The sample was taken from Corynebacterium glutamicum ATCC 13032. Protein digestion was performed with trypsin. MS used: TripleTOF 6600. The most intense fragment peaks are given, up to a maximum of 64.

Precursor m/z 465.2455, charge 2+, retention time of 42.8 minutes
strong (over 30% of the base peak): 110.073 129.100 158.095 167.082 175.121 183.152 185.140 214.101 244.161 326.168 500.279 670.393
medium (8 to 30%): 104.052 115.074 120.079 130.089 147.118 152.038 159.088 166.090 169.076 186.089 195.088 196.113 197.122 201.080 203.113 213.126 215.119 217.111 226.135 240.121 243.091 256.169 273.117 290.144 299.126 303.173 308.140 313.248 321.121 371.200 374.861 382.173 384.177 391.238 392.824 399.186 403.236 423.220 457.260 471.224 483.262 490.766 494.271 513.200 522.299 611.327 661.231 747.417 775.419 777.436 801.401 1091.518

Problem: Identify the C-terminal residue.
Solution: That is arginine (R).

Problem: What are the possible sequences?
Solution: QMGLPIDR (98%)

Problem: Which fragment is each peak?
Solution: y1 175.12 | y2 290.14 | y3 403.24 | y4 500.28 | y6 670.39 | y1-NH3 158.10 | y2-NH3 273.12 | y4-NH3 483.26 | immonium M 104.05

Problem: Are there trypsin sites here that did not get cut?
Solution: No missed cleavages.

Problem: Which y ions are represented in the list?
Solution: y1, y2, y3, y4 and y6.

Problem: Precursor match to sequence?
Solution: Error -3.9 ppm vs. calculated m/z 465.2473.